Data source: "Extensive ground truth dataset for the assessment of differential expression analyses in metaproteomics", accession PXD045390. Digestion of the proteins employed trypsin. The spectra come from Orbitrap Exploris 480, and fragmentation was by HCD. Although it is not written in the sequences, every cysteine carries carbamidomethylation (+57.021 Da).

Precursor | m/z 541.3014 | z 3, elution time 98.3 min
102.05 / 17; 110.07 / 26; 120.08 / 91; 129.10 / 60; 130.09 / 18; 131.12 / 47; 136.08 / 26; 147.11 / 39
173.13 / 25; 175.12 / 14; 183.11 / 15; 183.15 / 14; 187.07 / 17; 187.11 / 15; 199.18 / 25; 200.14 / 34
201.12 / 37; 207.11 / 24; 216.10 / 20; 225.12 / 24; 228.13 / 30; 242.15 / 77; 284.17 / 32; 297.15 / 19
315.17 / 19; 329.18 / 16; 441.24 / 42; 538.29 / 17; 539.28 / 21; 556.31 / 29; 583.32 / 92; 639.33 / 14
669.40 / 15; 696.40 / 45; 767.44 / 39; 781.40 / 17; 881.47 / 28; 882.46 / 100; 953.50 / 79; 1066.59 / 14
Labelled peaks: 147.11 = y1, 284.17 = y2, 583.32 = y5, 696.40 = y6, 767.44 = y7, 882.46 = y8, 953.50 = y9, 1066.59 = y10, 242.15 = b2, 556.31 = b5, 669.40 = b6, 129.10 = y1-H2O, 130.09 = y1-NH3, 225.12 = b2-NH3, 538.29 = b5-H2O, 539.28 = b5-NH3, 173.13 = int(VT-CO), 183.11 = int(VT-H2O), 187.07 = int(AD), 200.14 = int(QV-CO), 201.12 = int(VT), 216.10 = int(TN), 228.13 = int(QV), 297.15 = int(VTN-H2O), 315.17 = int(VTN), 329.18 = int(QVT), 102.05 = immonium E, 110.07 = immonium H
Best hit: IQVTNLADALGELHK (confident)
PTMs: none; Elemental formula: C71H120N20O23; Precursor mass error: -0.7 ppm; Cleavage: one end was not made by the enzyme; Order not fixed by the main ion series: I1-Q2, V3-N5, G11-L13